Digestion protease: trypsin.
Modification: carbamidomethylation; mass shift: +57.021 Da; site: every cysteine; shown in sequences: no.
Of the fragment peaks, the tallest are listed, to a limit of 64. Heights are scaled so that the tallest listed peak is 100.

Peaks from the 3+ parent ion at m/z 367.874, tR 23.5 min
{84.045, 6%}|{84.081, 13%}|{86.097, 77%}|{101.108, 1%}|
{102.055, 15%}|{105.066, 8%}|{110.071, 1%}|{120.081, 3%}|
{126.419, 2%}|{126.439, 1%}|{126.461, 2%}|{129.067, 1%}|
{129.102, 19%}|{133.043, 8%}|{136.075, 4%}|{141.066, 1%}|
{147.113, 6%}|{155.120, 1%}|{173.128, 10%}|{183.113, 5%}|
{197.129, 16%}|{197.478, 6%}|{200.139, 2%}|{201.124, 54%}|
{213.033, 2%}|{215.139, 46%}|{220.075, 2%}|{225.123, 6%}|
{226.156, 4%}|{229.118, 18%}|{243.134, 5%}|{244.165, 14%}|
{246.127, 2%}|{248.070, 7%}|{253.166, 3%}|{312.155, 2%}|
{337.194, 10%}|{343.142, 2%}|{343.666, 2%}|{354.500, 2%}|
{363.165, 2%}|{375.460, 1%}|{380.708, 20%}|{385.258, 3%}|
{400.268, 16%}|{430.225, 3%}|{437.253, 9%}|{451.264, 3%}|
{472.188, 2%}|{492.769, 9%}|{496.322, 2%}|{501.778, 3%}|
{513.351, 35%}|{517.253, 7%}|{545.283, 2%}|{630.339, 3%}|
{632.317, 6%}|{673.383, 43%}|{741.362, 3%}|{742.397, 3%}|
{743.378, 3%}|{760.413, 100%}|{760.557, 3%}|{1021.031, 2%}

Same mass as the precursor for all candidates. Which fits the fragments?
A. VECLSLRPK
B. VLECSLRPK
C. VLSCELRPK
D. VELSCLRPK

Answer D: VELSCLRPK.

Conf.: confident
Fragment ions: 760.413 y6; 86.097 imm. L/I; 201.124 a2; 215.139 internal EL-CO; 673.383 y5; 513.351 y4; 380.708 y6(2+); 129.102 y1-H2O; 229.118 b2; 400.268 y3; 102.055 imm. E; 244.165 y2; 84.081 imm. K-NH3; 337.194 y5(2+); 492.769 y8-H2O(2+); 437.253 y7(2+); 133.043 imm. C(cam); 248.070 internal SC; 517.253 internal SCLR; 225.123 internal EL-H2O; 147.113 y1; 84.045 imm. E-H2O; 243.134 internal EL; 226.156 y2-H2O; 430.225 internal CLR; 501.778 y8(2+); 742.397 y6-H2O; 220.075 internal SC-CO; 496.322 y4-NH3; 101.108 imm. K